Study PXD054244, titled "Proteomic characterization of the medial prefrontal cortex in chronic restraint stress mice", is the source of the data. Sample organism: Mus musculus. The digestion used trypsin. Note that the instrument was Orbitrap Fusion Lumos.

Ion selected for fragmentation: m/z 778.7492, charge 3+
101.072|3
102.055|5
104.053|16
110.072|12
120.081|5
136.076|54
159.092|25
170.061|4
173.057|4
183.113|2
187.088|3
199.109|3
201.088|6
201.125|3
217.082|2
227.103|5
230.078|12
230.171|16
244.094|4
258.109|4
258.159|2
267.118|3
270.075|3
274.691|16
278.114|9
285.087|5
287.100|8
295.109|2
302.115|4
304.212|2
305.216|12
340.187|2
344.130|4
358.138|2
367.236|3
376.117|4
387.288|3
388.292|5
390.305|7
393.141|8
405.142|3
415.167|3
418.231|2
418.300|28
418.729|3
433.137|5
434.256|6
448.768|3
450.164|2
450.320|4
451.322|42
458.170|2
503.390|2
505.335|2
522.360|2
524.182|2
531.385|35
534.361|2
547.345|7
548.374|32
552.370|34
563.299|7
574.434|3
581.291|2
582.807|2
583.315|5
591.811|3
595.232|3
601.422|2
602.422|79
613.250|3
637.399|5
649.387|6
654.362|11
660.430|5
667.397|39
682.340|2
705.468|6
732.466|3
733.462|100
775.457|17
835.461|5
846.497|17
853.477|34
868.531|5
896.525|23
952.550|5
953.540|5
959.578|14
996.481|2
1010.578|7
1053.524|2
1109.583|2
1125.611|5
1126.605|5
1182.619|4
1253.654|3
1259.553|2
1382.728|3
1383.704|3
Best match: (tmtpro)-LIAMYNDGAEVWDTK(tmtpro) (99%)
Formula: C93[13C]14H166N20[15N]4O31S; Mass error: +1.5 ppm; Matched intensity: 67%; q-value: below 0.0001; Source protein: WD repeat-containing protein 11 (Wdr11, Q8K1X1); Position in protein: 765-779; Species: Mus musculus; Measured neutral mass: 2333.226 Da
Peak identities: 102.055 [Imm-E]; 104.053 [Imm-M]; 136.076 [Imm-Y]; 159.092 [Imm-W]; 173.057 [internal DG]; 201.088 [internal AE]; 217.082 [internal DT]; 230.078 [internal ND]; 244.094 [internal DGA]; 258.109 [internal GAE]; 278.114 [internal YN]; 287.100 [internal NDG]; 302.115 [internal WD]; 305.216 [whole tag]; 358.138 [internal NDGA]; 390.305 [a1]; 393.141 [internal YND]; 418.300 [b1]; 418.729 [y4-NH3(2+)]; 450.164 [internal YNDG]; 451.322 [y1]; 503.390 [a2]; 524.182 [internal MYND]; 531.385 [b2]; 534.361 [y2-H2O]; 552.370 [y2]; 602.422 [b3]; 649.387 [y3-H2O]; 667.397 [y3]; 705.468 [a4]; 733.462 [b4]; 835.461 [y4-H2O]; 853.477 [y4]; 868.531 [a5]; 896.525 [b5]; 952.550 [y5]; 1010.578 [b6]; 1182.619 [b8]; 1253.654 [b9]
Looks chimeric with: (tmtpro)-ELLDALPMDAYTHGC(cam)ILHPELTTDSMIPK(tmtpro), charge 5, m/z 778.81; its peaks: 547.345 [b2]; 548.374 [y2]; 660.430 [b3]; 775.457 [b4]; 846.497 [b5]; 959.578 [b6]